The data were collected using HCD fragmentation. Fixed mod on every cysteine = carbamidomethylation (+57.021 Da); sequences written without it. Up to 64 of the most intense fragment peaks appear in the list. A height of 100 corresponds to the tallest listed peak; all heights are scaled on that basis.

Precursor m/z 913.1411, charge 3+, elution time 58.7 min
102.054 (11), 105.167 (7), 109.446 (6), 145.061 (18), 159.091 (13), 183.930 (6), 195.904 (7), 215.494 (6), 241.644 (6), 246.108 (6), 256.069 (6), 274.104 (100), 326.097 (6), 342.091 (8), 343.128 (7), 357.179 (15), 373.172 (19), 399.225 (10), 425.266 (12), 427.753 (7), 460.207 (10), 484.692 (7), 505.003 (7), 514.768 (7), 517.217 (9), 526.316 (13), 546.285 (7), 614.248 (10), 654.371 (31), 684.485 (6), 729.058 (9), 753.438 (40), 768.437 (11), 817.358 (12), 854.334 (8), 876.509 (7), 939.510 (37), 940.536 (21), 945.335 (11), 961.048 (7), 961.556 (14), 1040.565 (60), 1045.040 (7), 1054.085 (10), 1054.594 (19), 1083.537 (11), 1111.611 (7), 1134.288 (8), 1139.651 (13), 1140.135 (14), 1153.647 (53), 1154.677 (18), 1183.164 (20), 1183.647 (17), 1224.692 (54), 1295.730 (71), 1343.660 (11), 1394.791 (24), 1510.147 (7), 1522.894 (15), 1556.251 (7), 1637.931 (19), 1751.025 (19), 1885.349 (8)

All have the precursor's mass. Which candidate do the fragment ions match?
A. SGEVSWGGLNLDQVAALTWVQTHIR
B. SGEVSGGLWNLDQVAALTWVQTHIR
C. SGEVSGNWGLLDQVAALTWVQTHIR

Answer: C, SGEVSGNWGLLDQVAALTWVQTHIR. b and y ions matched: 14 for A, 15 for B and 18 for C.

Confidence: 99%
Fragment annotation:
  102.05 imm. E
  145.06 b2
  159.09 imm. W
  246.11 a3
  274.10 b3
  357.18 internal LDQ
  373.17 b4
  399.23 internal GLLD
  425.27 y3
  460.21 b5
  517.22 b6
  526.32 y4
  614.25 b7-NH3
  654.37 y5
  753.44 y6
  817.36 b8
  939.51 y7
  961.05 y17++
  961.56 y17++ isotope
  1040.57 y8
  1054.09 y18++
  1054.59 y18++ isotope
  1153.65 y9
  1224.69 y10
  1295.73 y11
  1394.79 y12